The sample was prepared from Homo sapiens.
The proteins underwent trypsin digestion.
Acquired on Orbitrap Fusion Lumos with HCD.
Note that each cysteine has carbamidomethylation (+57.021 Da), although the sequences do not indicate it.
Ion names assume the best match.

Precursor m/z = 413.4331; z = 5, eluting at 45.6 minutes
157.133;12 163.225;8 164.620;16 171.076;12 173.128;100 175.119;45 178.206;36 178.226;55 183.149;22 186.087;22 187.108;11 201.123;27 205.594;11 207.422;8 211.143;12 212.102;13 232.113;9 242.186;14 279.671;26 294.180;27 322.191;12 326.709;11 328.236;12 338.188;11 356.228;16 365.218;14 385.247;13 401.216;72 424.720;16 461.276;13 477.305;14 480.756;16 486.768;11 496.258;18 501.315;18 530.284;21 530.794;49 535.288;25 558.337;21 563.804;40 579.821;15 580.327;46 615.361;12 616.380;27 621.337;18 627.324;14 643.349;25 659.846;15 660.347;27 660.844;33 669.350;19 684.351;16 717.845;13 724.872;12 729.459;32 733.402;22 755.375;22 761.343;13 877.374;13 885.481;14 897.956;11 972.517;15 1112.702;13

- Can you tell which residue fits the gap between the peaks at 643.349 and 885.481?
  For a gap of 242.132, the match is lysine (K) with a diglycine remnant of ubiquitin, with residue mass 242.138.

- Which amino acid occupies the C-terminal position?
  R (arginine).

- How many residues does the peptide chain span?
  The peptide has 17 residues.

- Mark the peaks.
    175.119 y1
  187.108 b2
  356.228 int. NLK
  401.216 y3
  486.768 y6²⁺
  563.804 y8²⁺
  643.349 y4
  660.347 y10-H2O²⁺
  660.844 y10-NH3²⁺
  669.350 y10²⁺
  724.872 y11-NH3²⁺
  733.402 y11²⁺
  885.481 y5
  972.517 y6

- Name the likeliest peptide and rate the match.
  - VSLANLKPNPGSK[GG]K[GG]PER 90%

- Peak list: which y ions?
  y1, y3, y4, y5, y6, y8, y10 and y11.